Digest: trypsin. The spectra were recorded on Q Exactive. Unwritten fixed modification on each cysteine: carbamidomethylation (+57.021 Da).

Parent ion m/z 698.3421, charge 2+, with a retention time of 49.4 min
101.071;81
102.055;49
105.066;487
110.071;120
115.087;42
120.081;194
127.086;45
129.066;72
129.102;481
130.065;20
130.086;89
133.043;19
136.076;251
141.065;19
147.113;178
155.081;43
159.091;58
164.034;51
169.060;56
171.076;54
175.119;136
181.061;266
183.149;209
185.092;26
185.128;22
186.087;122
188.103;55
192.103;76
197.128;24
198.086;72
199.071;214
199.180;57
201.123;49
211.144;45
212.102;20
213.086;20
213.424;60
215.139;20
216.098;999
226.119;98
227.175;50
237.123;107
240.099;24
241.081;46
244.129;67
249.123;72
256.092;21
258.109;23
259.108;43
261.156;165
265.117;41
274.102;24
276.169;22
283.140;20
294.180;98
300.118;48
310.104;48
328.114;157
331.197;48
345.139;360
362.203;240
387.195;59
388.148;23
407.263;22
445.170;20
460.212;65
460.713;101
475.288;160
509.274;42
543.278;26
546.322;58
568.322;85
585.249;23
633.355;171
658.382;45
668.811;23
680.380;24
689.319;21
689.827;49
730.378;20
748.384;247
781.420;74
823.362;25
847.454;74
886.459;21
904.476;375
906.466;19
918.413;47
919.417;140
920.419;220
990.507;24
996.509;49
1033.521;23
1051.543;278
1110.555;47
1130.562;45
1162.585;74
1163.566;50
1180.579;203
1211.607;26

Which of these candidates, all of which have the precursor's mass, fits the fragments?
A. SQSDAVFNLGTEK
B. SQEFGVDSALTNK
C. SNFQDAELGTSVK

B. Matched fragment ions of the b and y series: 3 for A, 13 for B and 1 for C.

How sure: 0.99
Peaks accounted for:
ion	m/z
imm Q	101.071
imm E	102.055
imm F	120.081
y1-H2O	129.102
y1-NH3	130.086
y1	147.113
int(AL)	185.128
a2	188.103
int(LT-H2O)	197.128
b2-H2O	198.086
b2-NH3	199.071
int(LT)	215.139
b2	216.098
int(QE-H2O)	240.099
y2-NH3	244.129
int(DSA-H2O)	256.092
int(QE)	258.109
y2	261.156
int(DSA)	274.102
b3-NH3	328.114
b3	345.139
y3	362.203
y4	475.288
y5	546.322
y6	633.355
precursor-NH3++	689.827
y7-H2O	730.378
y7	748.384
y8	847.454
y9-H2O	886.459
y9	904.476
y10-H2O	1033.521
y10	1051.543
y11-NH3	1163.566
y11	1180.579